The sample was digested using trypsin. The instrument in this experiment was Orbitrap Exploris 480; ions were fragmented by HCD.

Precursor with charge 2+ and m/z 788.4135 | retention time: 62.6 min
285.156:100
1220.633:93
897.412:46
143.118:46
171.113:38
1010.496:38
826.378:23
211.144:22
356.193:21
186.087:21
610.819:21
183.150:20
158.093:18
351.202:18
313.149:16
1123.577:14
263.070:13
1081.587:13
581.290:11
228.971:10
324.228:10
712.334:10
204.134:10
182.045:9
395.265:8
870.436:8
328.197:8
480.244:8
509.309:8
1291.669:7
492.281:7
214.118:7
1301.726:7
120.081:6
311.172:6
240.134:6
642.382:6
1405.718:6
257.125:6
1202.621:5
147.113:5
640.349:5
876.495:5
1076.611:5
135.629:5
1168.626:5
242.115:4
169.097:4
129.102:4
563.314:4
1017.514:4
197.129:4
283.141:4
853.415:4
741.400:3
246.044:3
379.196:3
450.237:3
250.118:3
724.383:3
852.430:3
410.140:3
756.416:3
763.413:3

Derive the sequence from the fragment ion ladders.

The precursor's neutral mass is 1574.812 Da, given m/z 788.4135 and charge 2+.

y series, reading in from the C-terminus, initial value water plus a proton (19.018):
y1 147.113: +128.095 = K
y2 204.134: +57.021 = G
y3 351.202: +147.068 = F
y4 480.244: +129.042 = E
y5 581.290: +101.046 = T
y6 712.334: +131.044 = M
y7 826.378: +114.044 = N
y8 897.412: +71.034 = A
y9 1010.496: +113.084 = L/I
y10 1123.577: +113.081 = L/I
y11 1220.633: +97.056 = P
y12 1291.669: +71.036 = A
y13 1405.718: +114.049 = N
Taking the last y ion from MH+ leaves 170.10 = tentatively A + V, or G + L/I, order unknown

b ladder as read from the N-terminus, with a proton (1.007) as the base:
b2 171.113: +170.106 = tentatively A + V, or G + L/I, order unknown
b3 285.156: +114.043 = N
b4 356.193: +71.037 = A

From these steps alone: <170.106>NAPLLANMTEFGK. Each L may be isoleucine.

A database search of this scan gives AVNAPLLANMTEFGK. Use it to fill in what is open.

170.106: AV, 170.106 by calculation
The peptide's calculated mass is 1574.813 Da.

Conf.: very high
Ions assigned:
- imm F, 120.081
- y1-H2O, 129.102
- a2, 143.118
- y1, 147.113
- int. NA-CO, 158.093
- int. AP, 169.097
- b2, 171.113
- int. PL-CO, 183.150
- int. NA, 186.087
- y2, 204.134
- int. PL, 211.144
- int. VN, 214.118
- int. NAP, 283.141
- b3, 285.156
- int. PLL, 324.228
- a4, 328.197
- y3, 351.202
- b4, 356.193
- int. APLL, 395.265
- y4, 480.244
- int. PLLAN, 509.309
- y5, 581.290
- y11^2, 610.819
- int. PLLANM, 640.349
- y6, 712.334
- y7, 826.378
- y8, 897.412
- y9, 1010.496
- y10, 1123.577
- y11-H2O, 1202.621
- y11, 1220.633
- y12, 1291.669
- y13, 1405.718
Probable second peptide in the scan: DM(+15.99)FSPDLNPGELVK (2+), giving b2 263.070, b3 410.140, y6 642.382, y10 1081.587, y11 1168.626